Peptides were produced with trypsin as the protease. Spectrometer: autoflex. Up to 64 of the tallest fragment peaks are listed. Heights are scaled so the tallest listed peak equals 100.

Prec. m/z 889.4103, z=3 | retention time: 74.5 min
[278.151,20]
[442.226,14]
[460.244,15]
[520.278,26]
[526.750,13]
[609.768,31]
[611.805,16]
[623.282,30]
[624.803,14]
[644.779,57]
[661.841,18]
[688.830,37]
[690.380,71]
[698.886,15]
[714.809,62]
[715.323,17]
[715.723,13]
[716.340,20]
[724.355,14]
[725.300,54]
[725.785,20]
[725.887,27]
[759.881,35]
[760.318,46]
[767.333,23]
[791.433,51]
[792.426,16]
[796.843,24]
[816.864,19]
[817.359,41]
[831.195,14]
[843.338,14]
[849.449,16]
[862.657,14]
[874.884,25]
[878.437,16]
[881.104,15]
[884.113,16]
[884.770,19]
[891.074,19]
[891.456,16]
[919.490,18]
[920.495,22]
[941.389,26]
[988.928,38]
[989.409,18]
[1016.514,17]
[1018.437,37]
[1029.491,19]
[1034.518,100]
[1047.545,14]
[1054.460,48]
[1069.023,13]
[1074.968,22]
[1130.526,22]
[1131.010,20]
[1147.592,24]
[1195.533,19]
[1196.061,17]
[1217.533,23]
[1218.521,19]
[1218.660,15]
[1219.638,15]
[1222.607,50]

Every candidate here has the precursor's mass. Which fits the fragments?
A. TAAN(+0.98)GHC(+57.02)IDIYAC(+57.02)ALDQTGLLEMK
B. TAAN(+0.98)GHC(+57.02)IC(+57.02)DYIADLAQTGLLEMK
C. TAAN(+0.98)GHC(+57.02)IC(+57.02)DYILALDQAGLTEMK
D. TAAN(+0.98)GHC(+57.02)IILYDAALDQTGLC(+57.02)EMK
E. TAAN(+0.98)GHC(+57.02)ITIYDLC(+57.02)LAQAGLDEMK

TAAN(+0.98)GHC(+57.02)IDIYAC(+57.02)ALDQTGLLEMK, candidate A. b and y ions matched to peaks: 17 for A, 9 for B, 2 for C, 2 for D and 3 for E.

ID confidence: 0.85
Peak annotations:
278.151  y2
520.278  y4
690.380  y6
791.433  y7
919.490  y8
460.244  y8++
1034.518  y9
1147.592  y10
1218.660  y11
941.389  b9
1054.460  b10
1217.533  b11
644.779  b12++
760.318  b14++
816.864  b15++
988.928  b18++
1130.526  b21++
1016.514  y9-H2O
716.340  y13-H2O++